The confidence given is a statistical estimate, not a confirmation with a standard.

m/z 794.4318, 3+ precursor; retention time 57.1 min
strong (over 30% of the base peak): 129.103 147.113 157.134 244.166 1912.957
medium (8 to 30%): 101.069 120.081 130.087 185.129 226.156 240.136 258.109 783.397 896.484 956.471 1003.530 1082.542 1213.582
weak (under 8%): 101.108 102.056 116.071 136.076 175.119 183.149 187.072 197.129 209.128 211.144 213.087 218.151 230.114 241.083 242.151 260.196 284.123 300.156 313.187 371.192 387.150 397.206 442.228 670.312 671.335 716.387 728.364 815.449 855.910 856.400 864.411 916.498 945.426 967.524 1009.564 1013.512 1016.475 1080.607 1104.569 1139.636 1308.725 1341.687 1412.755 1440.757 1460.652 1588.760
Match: ALQEEKMDALITERPADLLPK 0.90
Formula: C104H177N27O34S; Theoretical neutral mass: 2380.2672 Da; Matched intensity: 57%; Bond coverage: 9 of 20; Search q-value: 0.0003; Order taken from the database: A1-L2, E5-D8, T12-D17
Marked peaks:
101.108	immonium K
102.056	immonium E
129.103	y1-H2O
130.087	y1-NH3
147.113	y1
157.134	a2
185.129	b2
226.156	y2-H2O
244.166	y2
284.123	int(PAD)
300.156	int(DAL)
313.187	b3
371.192	int(LQE)
387.150	int(QEE)
397.206	int(PADL)
442.228	b4
728.364	b13-NH3++
945.426	b8
956.471	b17++
1016.475	b9
1139.636	y10

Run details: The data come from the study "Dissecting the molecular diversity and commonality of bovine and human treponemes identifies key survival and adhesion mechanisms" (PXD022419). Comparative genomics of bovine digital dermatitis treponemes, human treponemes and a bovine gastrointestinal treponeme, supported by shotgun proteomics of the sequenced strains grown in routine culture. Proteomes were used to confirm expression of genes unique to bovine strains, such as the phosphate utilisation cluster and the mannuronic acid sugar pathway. Recorded for this sample: material: cell pellet. Proteolysis: trypsin. The instrument was Q Exactive.